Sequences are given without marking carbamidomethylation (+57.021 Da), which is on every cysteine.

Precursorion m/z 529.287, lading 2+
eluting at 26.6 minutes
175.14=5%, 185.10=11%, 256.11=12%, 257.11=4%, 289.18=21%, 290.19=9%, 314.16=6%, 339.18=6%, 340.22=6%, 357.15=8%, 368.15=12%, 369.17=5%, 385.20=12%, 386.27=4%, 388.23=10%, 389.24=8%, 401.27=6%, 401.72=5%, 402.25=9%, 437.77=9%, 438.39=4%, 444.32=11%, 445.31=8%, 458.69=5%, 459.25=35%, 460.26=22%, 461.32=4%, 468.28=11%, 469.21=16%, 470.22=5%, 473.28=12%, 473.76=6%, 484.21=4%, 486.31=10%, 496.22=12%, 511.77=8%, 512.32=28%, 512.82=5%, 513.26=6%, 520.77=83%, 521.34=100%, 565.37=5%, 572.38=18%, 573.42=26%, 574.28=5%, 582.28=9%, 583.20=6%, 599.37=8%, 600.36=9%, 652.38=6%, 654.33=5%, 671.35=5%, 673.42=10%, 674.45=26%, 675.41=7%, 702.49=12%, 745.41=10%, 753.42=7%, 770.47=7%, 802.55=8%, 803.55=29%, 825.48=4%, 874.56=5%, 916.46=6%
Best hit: AAGNATIAVNR, 99%
Modified residues: none
Monoisotopic mass: 1056.5676 Da
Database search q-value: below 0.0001
Source protein: Protein kinase domain-containing protein (AB1Y20_019018, A0AB34JT94)
Position in protein: 305-315
Neutral mass: 1056.559 Da
Order not fixed by the main ion series: A1-N4
Peak identities: 175.14 = y1+ | 289.18 = y2+ | 388.23 = y3+ | 459.25 = y4+ | 572.38 = y5+ | 673.42 = y6+ | 314.16 = b4+ | 385.20 = b5+ | 486.31 = b6+ | 599.37 = b7+ | 368.15 = b5-NH3+ | 468.28 = b6-H2O+ | 469.21 = b6-NH3+ | 582.28 = b7-NH3+ | 652.38 = b8-H2O+ | 520.77 = p-H2O++ | 386.27 = b5+ isotope | 470.22 = b6-NH3+ isotope

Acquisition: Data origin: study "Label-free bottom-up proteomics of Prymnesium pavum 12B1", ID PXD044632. Sample species: Prymnesium parvum. Conditions of this sample: strain: 12B1; material: lyophilized cell pellet; extract: tryptic peptides (urea/SDS lysate). Digestion was done with trypsin. Instrument and fragmentation method: Orbitrap Fusion, CID. Fragment tolerance: 0.5 m/z.